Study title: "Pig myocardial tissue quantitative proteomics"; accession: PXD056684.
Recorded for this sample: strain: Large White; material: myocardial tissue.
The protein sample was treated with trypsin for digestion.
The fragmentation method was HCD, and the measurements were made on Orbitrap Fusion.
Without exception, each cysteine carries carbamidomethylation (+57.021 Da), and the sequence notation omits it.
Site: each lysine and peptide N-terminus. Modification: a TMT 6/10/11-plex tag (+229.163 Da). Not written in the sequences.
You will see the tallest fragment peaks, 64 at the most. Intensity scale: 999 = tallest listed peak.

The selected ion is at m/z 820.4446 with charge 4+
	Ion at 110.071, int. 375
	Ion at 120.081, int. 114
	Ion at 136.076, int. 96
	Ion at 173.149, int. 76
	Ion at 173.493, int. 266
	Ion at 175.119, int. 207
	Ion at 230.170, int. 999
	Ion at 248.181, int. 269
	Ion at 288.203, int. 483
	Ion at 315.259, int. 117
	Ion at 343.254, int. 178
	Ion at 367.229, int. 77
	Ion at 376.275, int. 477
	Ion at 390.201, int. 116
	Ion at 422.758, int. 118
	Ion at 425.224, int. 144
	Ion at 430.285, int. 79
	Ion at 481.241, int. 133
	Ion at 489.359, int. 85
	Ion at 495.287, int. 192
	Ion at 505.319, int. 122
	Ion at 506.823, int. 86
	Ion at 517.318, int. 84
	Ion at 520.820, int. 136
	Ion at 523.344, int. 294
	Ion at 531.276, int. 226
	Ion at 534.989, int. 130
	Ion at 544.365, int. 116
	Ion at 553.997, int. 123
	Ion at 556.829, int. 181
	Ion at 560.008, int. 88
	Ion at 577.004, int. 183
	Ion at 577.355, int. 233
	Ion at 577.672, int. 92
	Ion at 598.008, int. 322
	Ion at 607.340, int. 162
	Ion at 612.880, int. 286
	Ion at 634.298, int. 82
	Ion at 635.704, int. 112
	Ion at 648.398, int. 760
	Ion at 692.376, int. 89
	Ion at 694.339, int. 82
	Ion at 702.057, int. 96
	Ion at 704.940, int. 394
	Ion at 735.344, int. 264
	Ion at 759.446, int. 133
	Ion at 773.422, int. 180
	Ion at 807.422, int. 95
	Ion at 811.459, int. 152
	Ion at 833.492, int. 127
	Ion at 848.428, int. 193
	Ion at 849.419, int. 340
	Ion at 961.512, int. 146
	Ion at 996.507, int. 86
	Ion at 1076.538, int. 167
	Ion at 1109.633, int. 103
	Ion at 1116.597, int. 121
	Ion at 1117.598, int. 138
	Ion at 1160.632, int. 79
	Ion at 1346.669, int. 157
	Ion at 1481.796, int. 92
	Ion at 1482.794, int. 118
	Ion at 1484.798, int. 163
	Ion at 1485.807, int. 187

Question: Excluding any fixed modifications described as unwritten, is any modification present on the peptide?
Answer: No, nothing to report.

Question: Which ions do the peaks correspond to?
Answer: tag ion = 230.17 | b8++ = 648.40 | y2 = 288.20 | b9++ = 704.94 | immonium H = 110.07 | b7++ = 612.88 | y6 = 735.34 | y1 = 175.12 | y7 = 848.43 | b19+++ = 773.42 | y9 = 1076.54 | b13+++ = 607.34 | y13 = 1346.67 | y8 = 961.51 | b5++ = 520.82 | b11+++ = 534.99 | b12+++ = 554.00 | b3++ = 422.76 | b1 = 390.20 | b17+++ = 702.06 | y5 = 634.30

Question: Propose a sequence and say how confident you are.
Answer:
* CPKPVIAAIHGGCIGGGVDLITACDIR: 99%

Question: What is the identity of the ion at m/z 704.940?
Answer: Identity of m/z 704.940: b9++ - the first 9 residues (CPKPVIAAI), charge 2+.

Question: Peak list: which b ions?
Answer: b1, b3, b5, b7, b8, b9, b11, b12, b13, b17 and b19.

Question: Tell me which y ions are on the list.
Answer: y1, y2, y5, y6, y7, y8, y9 and y13.

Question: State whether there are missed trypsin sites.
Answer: No site was missed.